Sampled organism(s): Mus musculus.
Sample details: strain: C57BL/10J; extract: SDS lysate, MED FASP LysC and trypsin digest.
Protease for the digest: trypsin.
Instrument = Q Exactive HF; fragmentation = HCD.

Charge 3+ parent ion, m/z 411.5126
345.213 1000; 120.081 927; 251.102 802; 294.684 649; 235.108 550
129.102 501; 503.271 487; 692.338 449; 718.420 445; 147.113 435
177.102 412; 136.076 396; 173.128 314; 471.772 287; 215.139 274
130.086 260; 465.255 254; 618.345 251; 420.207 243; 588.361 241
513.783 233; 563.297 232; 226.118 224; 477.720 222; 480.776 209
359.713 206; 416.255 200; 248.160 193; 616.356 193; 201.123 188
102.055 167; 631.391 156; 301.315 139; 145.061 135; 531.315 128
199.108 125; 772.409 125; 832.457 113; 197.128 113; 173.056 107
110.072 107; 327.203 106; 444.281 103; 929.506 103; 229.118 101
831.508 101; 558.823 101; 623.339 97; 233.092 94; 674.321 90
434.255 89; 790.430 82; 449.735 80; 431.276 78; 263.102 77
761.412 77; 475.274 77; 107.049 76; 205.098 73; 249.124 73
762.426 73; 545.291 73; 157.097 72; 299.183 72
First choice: DYDFEERMK (prob. 99%)
Modifications: none; Formula: C53H77N13O19S; Calculated monoisotopic mass: 1231.5179 Da; Explained intensity: 33%; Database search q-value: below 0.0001; From protein: Zinc finger matrin-type protein 2 (Zmat2, Q9CPW7); Location: 139-147; Neutral mass: 1231.516 Da; Order not shown by the fragments: D1-Y2, R7-M8
Fragment assignments: 102.06 = imm E, 120.08 = imm F, 129.10 = y1-H2O, 130.09 = y1-NH3, 136.08 = imm Y, 147.11 = y1, 251.10 = a2, 420.21 = y6++, 434.26 = y3, 477.72 = y7++, 545.29 = y4-H2O, 563.30 = y4, 692.34 = y5
Further peaks fit a co-eluting peptide: AARFGISSVPTK, 3+, precursor 411.90. Ions: 248.16 = y2, 299.18 = b3, 345.21 = y3, 444.28 = y4, 503.27 = b5, 531.32 = y5, 616.36 = b6, 618.35 = y6